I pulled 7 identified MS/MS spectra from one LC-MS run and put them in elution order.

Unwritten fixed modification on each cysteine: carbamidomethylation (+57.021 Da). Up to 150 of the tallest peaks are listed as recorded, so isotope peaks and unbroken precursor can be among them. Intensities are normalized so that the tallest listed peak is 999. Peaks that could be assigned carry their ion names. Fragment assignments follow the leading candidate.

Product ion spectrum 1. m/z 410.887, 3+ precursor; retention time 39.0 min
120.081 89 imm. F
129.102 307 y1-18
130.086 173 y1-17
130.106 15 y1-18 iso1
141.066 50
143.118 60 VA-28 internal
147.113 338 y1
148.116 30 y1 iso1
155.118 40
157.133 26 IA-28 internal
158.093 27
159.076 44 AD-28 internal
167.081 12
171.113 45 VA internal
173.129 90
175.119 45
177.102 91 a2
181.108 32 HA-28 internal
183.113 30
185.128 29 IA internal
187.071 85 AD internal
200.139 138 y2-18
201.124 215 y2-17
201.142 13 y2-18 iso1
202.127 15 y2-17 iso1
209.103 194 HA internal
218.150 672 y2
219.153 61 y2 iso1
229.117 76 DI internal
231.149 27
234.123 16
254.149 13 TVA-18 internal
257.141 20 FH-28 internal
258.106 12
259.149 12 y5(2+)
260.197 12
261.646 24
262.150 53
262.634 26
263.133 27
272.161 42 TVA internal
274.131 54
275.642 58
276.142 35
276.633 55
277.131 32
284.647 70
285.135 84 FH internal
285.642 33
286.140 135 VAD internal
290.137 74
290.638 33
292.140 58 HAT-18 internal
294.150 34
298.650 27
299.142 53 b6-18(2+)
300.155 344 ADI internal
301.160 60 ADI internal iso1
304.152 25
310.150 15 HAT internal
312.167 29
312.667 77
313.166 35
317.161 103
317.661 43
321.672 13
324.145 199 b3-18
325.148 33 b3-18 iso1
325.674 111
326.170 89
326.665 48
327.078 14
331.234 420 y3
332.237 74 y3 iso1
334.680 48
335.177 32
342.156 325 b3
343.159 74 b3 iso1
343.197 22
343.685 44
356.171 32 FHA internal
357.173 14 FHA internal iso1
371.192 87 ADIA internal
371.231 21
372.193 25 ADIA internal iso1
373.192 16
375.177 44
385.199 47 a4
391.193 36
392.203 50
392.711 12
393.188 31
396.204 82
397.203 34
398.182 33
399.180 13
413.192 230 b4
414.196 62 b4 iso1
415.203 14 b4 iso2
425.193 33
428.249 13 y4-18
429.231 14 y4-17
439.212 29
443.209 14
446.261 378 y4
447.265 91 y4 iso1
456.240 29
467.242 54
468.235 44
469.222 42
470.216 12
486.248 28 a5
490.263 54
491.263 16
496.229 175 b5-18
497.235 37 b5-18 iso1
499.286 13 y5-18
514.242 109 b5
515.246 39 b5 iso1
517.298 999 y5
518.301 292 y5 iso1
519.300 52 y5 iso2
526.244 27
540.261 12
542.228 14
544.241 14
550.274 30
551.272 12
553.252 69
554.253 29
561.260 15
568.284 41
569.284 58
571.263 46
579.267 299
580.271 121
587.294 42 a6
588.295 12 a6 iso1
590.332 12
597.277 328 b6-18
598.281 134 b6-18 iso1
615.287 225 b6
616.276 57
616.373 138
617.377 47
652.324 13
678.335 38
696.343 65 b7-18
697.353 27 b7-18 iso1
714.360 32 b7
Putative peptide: GFHATTVADIAK
Probability correct: 99%
Molecular formula: C55H87N15O17; Neutral mass: 1229.639 Da; Residues the ladder does not order: G1-H3

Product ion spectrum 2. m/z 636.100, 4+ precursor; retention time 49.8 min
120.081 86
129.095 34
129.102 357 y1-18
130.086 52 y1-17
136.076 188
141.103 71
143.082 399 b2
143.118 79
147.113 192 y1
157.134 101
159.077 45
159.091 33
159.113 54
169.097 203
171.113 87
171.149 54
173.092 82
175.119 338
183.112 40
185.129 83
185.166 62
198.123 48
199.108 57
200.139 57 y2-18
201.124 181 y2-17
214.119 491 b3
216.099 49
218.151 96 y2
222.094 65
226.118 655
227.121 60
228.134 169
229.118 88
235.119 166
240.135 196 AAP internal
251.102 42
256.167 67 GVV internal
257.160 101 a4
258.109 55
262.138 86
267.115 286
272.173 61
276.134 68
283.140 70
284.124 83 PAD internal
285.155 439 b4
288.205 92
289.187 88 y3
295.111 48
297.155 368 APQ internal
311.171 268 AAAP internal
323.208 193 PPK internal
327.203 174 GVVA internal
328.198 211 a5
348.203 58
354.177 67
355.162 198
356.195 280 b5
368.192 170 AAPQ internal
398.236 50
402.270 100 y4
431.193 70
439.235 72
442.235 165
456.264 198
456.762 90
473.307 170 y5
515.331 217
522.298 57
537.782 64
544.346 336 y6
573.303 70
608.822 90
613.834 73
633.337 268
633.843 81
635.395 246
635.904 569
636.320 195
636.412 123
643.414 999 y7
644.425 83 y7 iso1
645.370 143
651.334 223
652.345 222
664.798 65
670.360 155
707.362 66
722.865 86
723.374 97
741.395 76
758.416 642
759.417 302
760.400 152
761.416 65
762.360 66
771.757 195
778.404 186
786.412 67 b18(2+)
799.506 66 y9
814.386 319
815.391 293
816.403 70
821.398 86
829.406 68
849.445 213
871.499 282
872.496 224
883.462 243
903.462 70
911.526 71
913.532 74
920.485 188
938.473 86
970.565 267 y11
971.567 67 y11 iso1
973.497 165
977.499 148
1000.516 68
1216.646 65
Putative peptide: AAAAAPQAPPKPADTAAAGNGVVAALAAK
Probability correct: 99%
Molecular formula: C111H185N33O35; Neutral mass: 2540.371 Da; Residues the ladder does not order: P6-A18, G19-N20, G21-V22

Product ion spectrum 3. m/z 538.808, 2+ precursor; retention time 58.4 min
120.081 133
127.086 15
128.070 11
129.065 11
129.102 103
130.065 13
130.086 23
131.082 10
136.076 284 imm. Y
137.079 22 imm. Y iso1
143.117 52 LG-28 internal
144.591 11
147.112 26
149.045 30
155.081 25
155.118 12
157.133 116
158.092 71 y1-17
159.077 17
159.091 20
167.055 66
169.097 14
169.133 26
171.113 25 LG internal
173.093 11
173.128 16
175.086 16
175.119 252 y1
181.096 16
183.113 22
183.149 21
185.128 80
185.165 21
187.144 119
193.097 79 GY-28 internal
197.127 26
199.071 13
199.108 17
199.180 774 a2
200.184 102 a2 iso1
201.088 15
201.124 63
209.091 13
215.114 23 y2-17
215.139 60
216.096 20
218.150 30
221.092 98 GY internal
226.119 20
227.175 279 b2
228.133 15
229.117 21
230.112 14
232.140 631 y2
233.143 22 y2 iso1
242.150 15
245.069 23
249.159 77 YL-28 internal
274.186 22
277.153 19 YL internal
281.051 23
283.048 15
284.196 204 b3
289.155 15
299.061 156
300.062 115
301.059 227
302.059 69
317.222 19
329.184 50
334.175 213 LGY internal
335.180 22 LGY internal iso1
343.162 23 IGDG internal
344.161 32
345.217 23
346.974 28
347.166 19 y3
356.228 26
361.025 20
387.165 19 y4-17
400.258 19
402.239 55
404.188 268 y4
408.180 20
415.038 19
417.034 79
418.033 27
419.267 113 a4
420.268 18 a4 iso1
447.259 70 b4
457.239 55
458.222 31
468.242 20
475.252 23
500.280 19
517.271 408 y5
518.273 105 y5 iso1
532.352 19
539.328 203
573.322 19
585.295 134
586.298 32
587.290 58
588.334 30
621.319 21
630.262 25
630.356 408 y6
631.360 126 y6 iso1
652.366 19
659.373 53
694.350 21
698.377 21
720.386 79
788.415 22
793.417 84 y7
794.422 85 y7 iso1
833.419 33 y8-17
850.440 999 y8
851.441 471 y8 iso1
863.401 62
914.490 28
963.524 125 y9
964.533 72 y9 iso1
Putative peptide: LLGYLIGDGR
Probability correct: 99%
Molecular formula: C49H81N13O14; Neutral mass: 1075.601 Da; Residues the ladder does not order: none

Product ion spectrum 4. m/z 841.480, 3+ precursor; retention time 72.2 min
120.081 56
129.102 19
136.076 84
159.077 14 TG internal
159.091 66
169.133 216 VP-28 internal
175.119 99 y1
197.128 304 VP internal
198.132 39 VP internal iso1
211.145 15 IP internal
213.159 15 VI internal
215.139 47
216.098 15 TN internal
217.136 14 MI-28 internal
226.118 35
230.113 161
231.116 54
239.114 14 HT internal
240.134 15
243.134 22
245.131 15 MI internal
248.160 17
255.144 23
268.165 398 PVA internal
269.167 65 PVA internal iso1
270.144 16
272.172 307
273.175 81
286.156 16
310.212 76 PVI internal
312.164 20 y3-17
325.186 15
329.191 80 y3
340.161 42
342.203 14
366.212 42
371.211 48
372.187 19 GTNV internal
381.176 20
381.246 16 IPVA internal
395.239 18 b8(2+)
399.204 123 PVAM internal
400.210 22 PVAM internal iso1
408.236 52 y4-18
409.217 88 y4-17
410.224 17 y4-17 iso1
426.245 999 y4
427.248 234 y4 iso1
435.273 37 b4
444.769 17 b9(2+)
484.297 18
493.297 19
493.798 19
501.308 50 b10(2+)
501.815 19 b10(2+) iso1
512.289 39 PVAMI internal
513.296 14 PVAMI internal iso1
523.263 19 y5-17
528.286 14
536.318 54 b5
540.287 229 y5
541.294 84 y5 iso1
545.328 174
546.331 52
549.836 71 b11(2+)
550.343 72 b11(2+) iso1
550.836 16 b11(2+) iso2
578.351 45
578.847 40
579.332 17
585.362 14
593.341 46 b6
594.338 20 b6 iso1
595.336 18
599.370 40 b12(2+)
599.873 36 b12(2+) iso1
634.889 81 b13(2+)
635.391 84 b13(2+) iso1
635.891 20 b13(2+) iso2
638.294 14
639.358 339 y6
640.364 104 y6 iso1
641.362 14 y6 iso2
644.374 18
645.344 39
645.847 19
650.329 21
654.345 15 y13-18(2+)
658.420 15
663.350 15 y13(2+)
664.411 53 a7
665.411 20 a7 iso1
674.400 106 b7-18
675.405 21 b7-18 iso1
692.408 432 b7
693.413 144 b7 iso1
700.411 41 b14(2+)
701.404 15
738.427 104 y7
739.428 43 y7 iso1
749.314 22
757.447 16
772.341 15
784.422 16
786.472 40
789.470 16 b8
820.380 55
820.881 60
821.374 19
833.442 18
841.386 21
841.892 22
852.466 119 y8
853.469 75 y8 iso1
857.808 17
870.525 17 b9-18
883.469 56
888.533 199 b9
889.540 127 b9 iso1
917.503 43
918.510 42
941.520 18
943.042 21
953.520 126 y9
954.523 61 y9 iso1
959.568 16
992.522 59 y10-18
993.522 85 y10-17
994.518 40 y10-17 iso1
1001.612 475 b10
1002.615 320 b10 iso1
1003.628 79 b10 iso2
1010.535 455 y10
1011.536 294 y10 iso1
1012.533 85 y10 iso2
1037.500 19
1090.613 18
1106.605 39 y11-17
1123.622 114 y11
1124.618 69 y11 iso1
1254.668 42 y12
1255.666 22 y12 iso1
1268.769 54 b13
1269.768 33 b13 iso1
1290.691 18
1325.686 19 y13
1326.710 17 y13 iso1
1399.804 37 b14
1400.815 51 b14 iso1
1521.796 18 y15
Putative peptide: LALHTGVPVIPVAMIGTNVVNPPGR
Probability correct: 99%
Molecular formula: C114H192N32O30S; Neutral mass: 2521.418 Da; Residues the ladder does not order: L1-H4, P23-G24
Likely also present: QFGYGNVMQIPTVTK [z=2] - y2 = 248.160 | y5 = 545.328 | y6 = 658.420 | y7 = 786.472 | y8 = 917.503

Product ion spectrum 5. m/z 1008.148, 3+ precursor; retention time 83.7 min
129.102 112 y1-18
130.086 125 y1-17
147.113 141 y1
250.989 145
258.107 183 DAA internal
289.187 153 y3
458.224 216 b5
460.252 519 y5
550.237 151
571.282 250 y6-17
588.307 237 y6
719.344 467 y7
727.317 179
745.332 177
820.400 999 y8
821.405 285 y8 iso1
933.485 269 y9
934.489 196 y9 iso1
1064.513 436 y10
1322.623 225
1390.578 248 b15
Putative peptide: VTDAADTGLSDASADVVIGEAMLTMQGNAAK
Probability correct: 90%
Molecular formula: C124H208N34O49S2; Neutral mass: 3021.422 Da; Residues the ladder does not order: V1-A5, D6-D15, V16-A21, G27-N28

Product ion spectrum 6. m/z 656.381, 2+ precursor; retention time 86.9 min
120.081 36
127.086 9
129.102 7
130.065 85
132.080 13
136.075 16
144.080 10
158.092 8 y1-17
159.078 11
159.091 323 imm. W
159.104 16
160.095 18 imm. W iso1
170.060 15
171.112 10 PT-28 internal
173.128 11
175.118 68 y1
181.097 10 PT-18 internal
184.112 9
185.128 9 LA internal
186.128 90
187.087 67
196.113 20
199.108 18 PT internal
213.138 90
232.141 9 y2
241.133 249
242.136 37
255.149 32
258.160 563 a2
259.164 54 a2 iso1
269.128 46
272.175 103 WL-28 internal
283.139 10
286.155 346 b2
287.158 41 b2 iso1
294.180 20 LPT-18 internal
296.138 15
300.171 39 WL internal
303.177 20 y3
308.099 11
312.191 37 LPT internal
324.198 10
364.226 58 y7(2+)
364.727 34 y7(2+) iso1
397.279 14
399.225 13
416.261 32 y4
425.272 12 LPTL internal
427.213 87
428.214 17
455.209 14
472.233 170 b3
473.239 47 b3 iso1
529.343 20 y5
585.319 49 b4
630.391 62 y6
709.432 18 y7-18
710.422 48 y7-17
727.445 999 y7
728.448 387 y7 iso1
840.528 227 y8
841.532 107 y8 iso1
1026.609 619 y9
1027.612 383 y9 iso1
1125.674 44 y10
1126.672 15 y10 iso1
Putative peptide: WVWLPTLLAGR
Probability correct: 99%
Molecular formula: C65H98N16O13; Neutral mass: 1310.747 Da; Residues the ladder does not order: none

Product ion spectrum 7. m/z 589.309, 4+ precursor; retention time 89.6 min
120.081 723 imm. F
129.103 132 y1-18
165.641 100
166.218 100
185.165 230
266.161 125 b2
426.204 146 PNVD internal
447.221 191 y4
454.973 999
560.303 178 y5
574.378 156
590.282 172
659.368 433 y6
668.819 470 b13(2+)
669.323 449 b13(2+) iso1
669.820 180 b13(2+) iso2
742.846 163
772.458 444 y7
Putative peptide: HKPTFAPNVDGGDFVIVINADK
Probability correct: 90%
Molecular formula: C107H164N28O32; Neutral mass: 2353.207 Da; Residues the ladder does not order: H1-K2, P3-D13, F14-V15, N19-K22

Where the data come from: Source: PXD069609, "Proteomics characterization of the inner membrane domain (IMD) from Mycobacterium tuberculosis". Species sampled: Mycobacterium tuberculosis TBR27. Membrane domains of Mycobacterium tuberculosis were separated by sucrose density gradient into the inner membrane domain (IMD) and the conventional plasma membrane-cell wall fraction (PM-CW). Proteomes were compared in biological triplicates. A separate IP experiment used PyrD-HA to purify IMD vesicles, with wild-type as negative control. Conditions of this sample: material: inner membrane domain fraction; medium: Middlebrook 7H9 with OADC. Cleaved with trypsin. Instrument of acquisition: Q Exactive.